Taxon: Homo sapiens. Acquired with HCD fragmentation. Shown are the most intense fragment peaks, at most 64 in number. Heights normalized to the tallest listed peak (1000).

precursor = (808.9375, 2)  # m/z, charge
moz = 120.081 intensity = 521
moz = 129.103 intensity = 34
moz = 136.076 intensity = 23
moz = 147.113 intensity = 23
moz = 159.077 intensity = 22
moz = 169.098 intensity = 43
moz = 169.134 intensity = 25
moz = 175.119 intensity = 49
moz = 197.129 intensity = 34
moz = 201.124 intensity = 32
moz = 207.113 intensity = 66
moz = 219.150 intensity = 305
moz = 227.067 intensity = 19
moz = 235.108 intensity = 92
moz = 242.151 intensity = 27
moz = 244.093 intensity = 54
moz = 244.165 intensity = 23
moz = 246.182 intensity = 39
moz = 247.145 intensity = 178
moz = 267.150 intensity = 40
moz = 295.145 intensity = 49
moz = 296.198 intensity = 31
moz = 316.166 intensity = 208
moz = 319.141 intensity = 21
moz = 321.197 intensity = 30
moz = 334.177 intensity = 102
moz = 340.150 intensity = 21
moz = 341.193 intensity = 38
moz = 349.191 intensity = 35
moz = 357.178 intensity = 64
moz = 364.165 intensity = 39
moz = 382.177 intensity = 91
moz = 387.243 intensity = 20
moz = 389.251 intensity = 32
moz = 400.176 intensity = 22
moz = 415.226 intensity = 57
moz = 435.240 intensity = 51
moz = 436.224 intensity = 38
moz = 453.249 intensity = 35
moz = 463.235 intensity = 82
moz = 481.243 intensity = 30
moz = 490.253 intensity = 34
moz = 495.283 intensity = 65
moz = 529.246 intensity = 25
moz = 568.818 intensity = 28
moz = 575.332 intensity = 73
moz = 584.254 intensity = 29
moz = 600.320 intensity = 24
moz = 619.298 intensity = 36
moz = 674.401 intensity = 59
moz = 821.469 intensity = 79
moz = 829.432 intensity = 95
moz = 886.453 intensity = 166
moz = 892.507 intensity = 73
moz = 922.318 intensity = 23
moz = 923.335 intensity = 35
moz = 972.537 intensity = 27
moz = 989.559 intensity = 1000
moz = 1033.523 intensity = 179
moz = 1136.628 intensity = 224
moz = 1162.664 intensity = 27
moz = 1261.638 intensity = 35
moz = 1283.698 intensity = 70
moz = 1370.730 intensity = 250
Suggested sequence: FVSFFPAFVWTLR (almost certain)
Modifications: none
Share of listed intensity explained: 72%
Source protein: Guanylate-binding protein 2 (GBP2, P32456)
Residues: 169-181
Precursor neutral mass: 1615.860 Da
Residues whose order the peaks leave open: F1-V2, T11-L12
Peak annotations: 989.56 y8 | 120.08 imm F | 219.15 a2 | 1370.73 y11 | 1136.63 y9 | 316.17 b3-H2O | 247.15 b2 | 334.18 b3 | 235.11 int. SF | 382.18 int. SFF | 463.24 b4-H2O | 821.47 y6 | 892.51 y7 | 575.33 y4 | 1283.70 y10 | 207.11 int. SF-CO | 495.28 y8 2+ | 674.40 y5 | 175.12 y1 | 295.15 int. FF | 169.10 int. PA | 267.15 int. FF-CO | 364.17 int. SFF-H2O | 453.25 a4 | 389.25 y3 | 481.24 b4 | 568.82 y9 2+ | 972.54 y8-NH3